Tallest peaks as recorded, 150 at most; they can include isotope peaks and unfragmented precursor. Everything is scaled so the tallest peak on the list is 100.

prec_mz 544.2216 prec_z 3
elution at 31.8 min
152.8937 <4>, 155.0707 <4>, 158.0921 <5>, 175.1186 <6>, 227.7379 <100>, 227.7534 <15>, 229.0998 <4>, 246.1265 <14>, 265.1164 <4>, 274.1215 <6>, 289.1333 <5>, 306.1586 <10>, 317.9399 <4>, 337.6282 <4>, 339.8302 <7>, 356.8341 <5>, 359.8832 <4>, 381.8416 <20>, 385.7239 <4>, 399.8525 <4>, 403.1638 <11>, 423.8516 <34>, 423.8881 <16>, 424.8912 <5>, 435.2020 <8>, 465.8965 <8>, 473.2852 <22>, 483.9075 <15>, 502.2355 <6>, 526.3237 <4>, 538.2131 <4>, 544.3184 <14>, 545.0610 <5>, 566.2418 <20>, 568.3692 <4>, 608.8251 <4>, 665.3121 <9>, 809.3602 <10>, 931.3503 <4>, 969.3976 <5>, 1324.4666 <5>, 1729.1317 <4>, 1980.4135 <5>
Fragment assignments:
175.1186: y1 +R
306.1586: y2 +M
435.2020: y3 +E
566.2418: y4 +M
665.3121: y5 +V
809.3602: y7 +GS
969.3976: y8 +C(cam)
274.1215: b2 +C(cam)I
403.1638: b3 +E
502.2355: b4 +V
158.0921: y1-NH3
289.1333: y2-NH3
246.1265: a2
538.2131: parent-H2O^3+
Candidates:
1. C(cam)IEVC(cam)C(cam)GSVMEMR - 99%
Formula: C62H107N19O22S5
Precursor mass error: -0.7 ppm
Bond coverage: 10 of 12
Order not fixed by the main ion series: C1-I2, G7-S8

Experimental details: Enzyme used for proteolysis: trypsin. For these spectra the fragmentation method was HCD.